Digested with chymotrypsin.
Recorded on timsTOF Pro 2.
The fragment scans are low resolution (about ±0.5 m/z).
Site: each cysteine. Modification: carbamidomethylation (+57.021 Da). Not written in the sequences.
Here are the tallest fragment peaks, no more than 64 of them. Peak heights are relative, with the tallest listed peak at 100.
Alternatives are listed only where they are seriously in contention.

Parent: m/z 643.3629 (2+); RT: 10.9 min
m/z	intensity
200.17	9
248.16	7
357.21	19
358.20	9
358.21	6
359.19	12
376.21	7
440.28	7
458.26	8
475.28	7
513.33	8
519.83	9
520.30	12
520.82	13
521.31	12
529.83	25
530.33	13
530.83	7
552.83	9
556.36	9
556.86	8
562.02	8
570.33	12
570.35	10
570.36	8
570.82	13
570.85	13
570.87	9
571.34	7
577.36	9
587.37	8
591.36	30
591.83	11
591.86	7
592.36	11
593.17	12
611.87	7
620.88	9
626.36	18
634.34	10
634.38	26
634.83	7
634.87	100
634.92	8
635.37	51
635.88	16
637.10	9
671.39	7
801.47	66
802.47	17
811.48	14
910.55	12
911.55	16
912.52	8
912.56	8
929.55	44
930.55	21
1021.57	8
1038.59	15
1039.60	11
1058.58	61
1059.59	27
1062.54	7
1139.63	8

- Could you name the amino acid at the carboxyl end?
  That is glutamine (Q).

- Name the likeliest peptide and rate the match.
  * NIEKGRLVQTQ 0.99

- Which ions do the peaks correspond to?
  200.17: a2+
248.16: y2+
357.21: b3+
359.19: y3-NH3+
376.21: y3+
458.26: y4-NH3+
475.28: y4+
519.83: b9++
529.83: y9++
570.33: y5-H2O+ or b10++
634.38: prec-H2O++
801.47: y7+
802.47: y7+ 13C
811.48: b7+
910.55: b8+
911.55: y8-H2O+
929.55: y8+
930.55: y8+ 13C
1021.57: b9-NH3+
1038.59: b9+
1039.60: b9+ 13C
1058.58: y9+
1059.59: y9+ 13C
1139.63: b10+

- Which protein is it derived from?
  V-type proton ATPase subunit E 1 (ATP6V1E1, P36543), residues 39 to 49 (shared; other genes: 1).

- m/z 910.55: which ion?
  The ion observed at m/z 910.55 is b8+. It represents the first 8 residues (NIEKGRLV), charge 1+.

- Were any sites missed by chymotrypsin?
  The count is 1, after L7.